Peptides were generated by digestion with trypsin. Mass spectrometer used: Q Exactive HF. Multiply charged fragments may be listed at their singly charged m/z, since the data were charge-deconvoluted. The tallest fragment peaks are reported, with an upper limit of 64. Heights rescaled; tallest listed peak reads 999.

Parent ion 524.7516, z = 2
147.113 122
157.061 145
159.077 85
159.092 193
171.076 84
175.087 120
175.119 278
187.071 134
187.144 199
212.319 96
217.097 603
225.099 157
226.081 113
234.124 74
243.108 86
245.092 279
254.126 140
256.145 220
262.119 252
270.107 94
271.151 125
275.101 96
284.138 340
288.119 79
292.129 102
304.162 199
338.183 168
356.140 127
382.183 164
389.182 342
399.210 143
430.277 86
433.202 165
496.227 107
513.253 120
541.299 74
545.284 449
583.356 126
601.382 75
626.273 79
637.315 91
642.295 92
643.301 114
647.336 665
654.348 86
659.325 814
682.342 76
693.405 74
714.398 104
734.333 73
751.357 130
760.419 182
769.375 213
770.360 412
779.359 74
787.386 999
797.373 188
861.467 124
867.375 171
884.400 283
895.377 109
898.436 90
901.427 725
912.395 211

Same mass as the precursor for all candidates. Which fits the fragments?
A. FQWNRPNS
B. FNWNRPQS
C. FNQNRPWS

Final answer: C, FNQNRPWS.

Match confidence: 0.99
Fragment assignments: 159.092: immonium W | 234.124: a2 | 243.108: internal-NQ | 245.092: b2-17 | 256.145: internal-PW-28 | 262.119: b2 | 271.151: internal-NR | 284.138: internal-PW | 292.129: y2 | 389.182: y3 | 399.210: internal-QNR | 513.253: internal-NQNR | 545.284: y4 | 642.295: y5-17 | 643.301: b5-17 | 659.325: y5 | 769.375: y6-18 | 770.360: y6-17 | 787.386: y6 | 884.400: y7-17 | 901.427: y7